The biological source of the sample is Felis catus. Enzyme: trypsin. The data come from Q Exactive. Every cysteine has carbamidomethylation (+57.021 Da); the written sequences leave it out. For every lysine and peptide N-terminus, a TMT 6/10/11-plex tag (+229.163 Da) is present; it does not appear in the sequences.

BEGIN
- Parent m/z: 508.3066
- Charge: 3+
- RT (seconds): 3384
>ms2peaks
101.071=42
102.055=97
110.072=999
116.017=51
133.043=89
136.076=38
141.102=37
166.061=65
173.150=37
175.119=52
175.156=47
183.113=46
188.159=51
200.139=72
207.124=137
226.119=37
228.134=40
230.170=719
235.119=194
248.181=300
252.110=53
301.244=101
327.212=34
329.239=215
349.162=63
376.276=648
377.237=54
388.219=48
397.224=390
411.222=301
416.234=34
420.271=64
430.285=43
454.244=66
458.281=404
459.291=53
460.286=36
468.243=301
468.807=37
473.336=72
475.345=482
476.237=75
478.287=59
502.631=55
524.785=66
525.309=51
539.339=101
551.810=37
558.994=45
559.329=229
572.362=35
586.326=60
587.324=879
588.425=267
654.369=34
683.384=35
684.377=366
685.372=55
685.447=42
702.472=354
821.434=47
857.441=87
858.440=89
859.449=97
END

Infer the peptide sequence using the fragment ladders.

Precursor: m/z 508.3066; charge: 3+; neutral mass: 1521.898 Da.

y ladder, read from the C-terminal end, beginning with water plus a proton (19.018):
y1 376.276: +357.258 = K(+229.16)
y2 475.345: +99.069 = V
y3 588.425: +113.080 = L/I
y4 702.472: +114.047 = N
From: last y ion; to: whole peptide (MH+); difference: 820.43 = a stretch that the mass alone does not identify

Reading from the N-terminal end, the b series starts at a proton (1.007):
b1 329.239: +328.232 = V with the terminal +229.16
b2 458.281: +129.042 = E
b3 587.324: +129.043 = E
b4 684.377: +97.053 = P
b5 821.434: +137.057 = H

The matching sequence is VEEPHNLVK, which has a calculated mass of 1521.892 Da. Caveat: nothing in these steps tells L from I.

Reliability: firm
Identified fragments: imm H = 110.072, b3 = 587.324, whole tag = 230.170, y1 = 376.276, y2 = 475.345, b2 = 458.281, b4 = 684.377, y4 = 702.472, b6++ = 468.243, b5++ = 411.222, y3 = 588.425, a3 = 559.329, b1 = 329.239, int PH = 235.119, int PH-CO = 207.124, a1 = 301.244, imm E = 102.055, int NL-CO = 200.139, b7++ = 524.785, y5++ = 420.271, int PHN = 349.162, p-NH3+++ = 502.631, int HN = 252.110, b5 = 821.434, a2 = 430.285, y4-NH3 = 685.447, int NL = 228.134, y6-NH3++ = 460.286